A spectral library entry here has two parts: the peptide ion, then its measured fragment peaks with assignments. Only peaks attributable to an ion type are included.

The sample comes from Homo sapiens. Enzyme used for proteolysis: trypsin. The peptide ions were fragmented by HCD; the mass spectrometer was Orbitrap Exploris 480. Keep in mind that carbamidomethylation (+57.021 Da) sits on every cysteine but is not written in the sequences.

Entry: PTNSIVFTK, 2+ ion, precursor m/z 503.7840
120.081,27% <Imm-F>
129.102,57% <y1-H2O>
130.087,14% <y1-NH3>
147.113,51% <y1>
171.113,71% <a2>
199.108,45% <b2>
230.151,9% <y2-H2O>
248.161,39% <y2>
295.139,12% <b3-H2O>
315.166,12% <internal NSI>
395.230,39% <y3>
400.184,11% <b4>
414.235,8% <internal NSIV>
416.215,9% <internal TNSI>
485.270,16% <a5>
494.298,30% <y4>
495.275,30% <precursor-NH3^2+>
513.270,10% <b5>
607.381,13% <y5>
612.336,14% <b6>
694.418,24% <y6>
808.457,88% <y7>
892.484,9% <y8-NH3>
909.506,100% <y8>
Reliability: confident